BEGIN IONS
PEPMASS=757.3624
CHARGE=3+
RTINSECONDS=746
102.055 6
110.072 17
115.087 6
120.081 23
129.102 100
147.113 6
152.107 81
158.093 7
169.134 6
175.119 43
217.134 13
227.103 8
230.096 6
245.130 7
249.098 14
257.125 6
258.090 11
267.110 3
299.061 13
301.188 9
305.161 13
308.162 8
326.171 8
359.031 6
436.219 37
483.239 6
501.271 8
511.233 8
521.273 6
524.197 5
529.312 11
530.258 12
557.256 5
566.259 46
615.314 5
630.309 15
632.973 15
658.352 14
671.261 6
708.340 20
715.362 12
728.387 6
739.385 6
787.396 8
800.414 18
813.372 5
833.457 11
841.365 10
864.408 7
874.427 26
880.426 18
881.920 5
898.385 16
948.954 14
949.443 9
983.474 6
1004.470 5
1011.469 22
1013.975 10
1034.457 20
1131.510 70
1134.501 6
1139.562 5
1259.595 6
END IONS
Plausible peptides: {"FPEHC[Carbamidomethyl]GIGIKPC[Carbamidomethyl]SEEGTK[Crotonyl]R": "high, 99%"}
Modified residues: carbamidomethylation on C5, carbamidomethylation on C12 and crotonylation on K18
Monoisotopic mass: 2269.0620 Da
Mass error: +1.5 ppm
Explained intensity: 59%
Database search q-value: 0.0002
From protein: Isocitrate dehydrogenase [NADP] (icd, P08200)
Position in protein: 190-208
Species: Escherichia coli
Stretches of unproven order: G6-I7, G16-K18
Peak annotations: immonium E (102.055) | immonium H (110.072) | immonium F (120.081) | y1-NH3 (158.093) | y1 (175.119) | a2 (217.134) | internal PE (227.103) | internal PC[Carbamidomethyl]-CO (230.096) | b2 (245.130) | internal EH-H2O (249.098) | internal PC[Carbamidomethyl] (258.090) | internal EH (267.110) | a4 (483.239) | b4 (511.233) | y4 (529.312) | y9-H2O²⁺ (557.256) | y9²⁺ (566.259) | y10²⁺ (630.309) | y16³⁺ (632.973) | y5 (658.352) | b5 (671.261) | y18³⁺ (708.340) | y12²⁺ (715.362) | y6 (787.396) | y14²⁺ (800.414) | a7 (813.372) | b7 (841.365) | y7 (874.427) | y15²⁺ (880.426) | b8 (898.385) | y16²⁺ (948.954) | a9 (983.474) | y17-H2O²⁺ (1004.470) | b9 (1011.469) | y8 (1034.457) | y9 (1131.510) | b10 (1139.562) | y10 (1259.595)

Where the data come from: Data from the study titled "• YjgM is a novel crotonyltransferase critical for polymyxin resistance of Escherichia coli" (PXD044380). The origin of the sample is Escherichia coli. Sample conditions: material: whole-cell protein; genotype: wild type; extract: crotonyl-lysine peptide enrichment. The digesting enzyme was trypsin. How were the spectra acquired? On Q Exactive, using HCD.